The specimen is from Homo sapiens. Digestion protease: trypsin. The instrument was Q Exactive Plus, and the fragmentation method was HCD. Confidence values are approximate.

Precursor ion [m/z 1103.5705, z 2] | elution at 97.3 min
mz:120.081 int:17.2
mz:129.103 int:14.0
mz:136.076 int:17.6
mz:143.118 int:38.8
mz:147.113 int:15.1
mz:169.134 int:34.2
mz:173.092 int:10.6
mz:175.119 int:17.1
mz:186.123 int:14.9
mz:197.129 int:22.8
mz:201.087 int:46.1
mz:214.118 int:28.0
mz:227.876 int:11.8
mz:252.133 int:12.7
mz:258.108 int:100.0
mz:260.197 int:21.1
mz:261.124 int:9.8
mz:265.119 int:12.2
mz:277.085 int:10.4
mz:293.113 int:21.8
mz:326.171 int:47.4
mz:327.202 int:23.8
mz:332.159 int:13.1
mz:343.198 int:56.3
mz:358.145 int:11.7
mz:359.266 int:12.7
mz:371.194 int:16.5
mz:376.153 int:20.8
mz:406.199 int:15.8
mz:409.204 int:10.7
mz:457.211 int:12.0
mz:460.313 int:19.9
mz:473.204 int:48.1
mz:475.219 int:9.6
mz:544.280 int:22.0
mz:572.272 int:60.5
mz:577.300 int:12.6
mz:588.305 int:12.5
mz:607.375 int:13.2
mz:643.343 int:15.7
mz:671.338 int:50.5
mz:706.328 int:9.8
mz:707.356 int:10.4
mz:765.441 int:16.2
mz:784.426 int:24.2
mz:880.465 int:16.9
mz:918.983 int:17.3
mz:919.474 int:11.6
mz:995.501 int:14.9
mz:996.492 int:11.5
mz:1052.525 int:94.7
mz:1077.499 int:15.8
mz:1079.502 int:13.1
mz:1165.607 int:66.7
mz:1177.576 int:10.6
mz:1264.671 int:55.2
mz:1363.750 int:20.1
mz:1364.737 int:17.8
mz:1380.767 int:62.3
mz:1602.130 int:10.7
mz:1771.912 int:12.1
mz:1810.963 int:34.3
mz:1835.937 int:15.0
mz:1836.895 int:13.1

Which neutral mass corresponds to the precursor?
2205.126 Da, obtained as 2 × (m/z − 1.00728).

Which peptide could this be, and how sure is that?
AEGIPVEM(ox)VVIGDDSAFTVLK
Confidence in the match: 99%

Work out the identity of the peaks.
258.108 [b3], 1052.525 [y10], 1165.607 [y11], 572.272 [internal-PVEM(ox)V], 343.198 [a4], 1264.671 [y12], 671.338 [internal-PVEM(ox)VV], 473.204 [internal-PVEM(ox)], 326.171 [internal-PVE], 201.087 [b2], 260.197 [y2], 376.153 [internal-VEM(ox)], 1363.750 [y13], 460.313 [y4], 120.081 [F immonium], 880.465 [y8], 371.194 [b4], 765.441 [y7], 147.113 [y1], 1835.937 [y17], 995.501 [y9], 129.103 [y1-H2O], 607.375 [y5], 359.266 [y3], 358.145 [internal-VEM(ox)-H2O], 173.092 [a2], 475.219 [internal-VEM(ox)V]

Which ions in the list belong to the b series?
b2, b3 and b4.

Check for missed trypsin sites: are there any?
None present.

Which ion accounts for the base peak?
mz=258.108; ion=b3; description=the first 3 residues (AEG), charge 1+